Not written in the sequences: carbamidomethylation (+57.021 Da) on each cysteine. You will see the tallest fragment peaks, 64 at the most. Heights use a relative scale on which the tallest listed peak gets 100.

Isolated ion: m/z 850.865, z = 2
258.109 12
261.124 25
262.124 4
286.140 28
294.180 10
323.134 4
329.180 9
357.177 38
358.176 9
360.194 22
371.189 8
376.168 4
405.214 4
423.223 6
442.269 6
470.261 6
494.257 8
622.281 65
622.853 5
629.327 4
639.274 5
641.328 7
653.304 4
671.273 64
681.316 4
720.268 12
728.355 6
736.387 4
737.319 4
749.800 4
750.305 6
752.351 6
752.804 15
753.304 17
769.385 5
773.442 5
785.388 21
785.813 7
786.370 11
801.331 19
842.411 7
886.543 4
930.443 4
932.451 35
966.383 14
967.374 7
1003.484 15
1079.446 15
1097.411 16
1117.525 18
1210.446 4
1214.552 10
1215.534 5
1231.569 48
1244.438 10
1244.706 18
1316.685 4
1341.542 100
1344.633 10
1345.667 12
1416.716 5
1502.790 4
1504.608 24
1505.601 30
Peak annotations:
ion	m/z
internal-PYP	358.176
b3	360.194
internal-PFM	376.168
y6	622.281
internal-PFMDND	720.268
y7	737.319
y9	966.383
b9	1079.446
y10	1097.411
y12	1341.542
y13	1504.608
y13 13C	1505.601
Peptide: VPYPFMDNDPNEGAI, carrying a sodium ion in place of a proton (+21.982 Da) at an undetermined site 40%
Precursor neutral mass: 1699.715 Da

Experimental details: The sample is from Myxococcus xanthus DK 1622. The study asks how the phosphorylated single-domain response regulator EpsW activates exopolysaccharide biosynthesis in Myxococcus xanthus. It compares whole-cell proteomes of an epsW deletion mutant and wild type, and uses MiniTurbo proximity labelling (mTurbo-EpsW versus an sfGFP-mTurbo control) in wild type, difE and difD difG mutant backgrounds to find EpsW interaction partners. Sample details: strain: DK1622 background; material: cells. Protein cleavage by trypsin. The mass spectrometer used was Orbitrap Exploris 480, with HCD as the fragmentation method.